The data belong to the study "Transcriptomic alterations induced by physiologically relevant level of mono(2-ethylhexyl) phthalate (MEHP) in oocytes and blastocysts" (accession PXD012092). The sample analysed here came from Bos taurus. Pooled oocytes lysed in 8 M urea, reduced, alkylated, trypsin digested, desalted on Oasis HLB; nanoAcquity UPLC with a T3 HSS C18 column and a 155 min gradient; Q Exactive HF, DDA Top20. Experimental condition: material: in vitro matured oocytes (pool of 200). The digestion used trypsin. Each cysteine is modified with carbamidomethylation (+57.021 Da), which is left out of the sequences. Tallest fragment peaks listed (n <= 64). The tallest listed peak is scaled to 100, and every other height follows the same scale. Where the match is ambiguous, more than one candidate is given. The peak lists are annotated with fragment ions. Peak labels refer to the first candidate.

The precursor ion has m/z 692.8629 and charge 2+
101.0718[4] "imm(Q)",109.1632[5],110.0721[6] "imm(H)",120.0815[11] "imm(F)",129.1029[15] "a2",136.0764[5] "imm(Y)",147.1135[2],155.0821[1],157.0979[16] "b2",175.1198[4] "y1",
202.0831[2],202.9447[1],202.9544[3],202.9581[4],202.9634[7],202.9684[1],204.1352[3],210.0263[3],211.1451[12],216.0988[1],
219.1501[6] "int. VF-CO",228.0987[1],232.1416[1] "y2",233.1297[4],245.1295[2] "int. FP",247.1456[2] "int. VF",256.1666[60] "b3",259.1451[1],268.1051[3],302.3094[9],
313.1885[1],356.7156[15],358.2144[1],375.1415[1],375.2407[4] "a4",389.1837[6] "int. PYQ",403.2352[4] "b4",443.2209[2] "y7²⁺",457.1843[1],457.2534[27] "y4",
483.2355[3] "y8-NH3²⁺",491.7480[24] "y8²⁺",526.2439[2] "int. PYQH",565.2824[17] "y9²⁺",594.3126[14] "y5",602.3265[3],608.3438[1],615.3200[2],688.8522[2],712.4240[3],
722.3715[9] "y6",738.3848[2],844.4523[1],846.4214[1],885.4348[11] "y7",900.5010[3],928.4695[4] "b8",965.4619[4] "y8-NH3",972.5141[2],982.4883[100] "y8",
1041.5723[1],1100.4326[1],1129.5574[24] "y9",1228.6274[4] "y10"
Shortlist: {"GVVFPYQHPQGR": 0.99}
Modifications: none
Theoretical neutral mass: 1383.7048 Da
Mass error: +4.7 ppm
Explained intensity: 78%
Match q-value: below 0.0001
Protein match: Hyaluronan and proteoglycan link protein 3 (HAPLN3, A5PK97)
Location: 165-176
Protein's organism: Bos taurus
Measured neutral mass: 1383.711 Da
Order not shown by the fragments: G1-V2, P9-Q10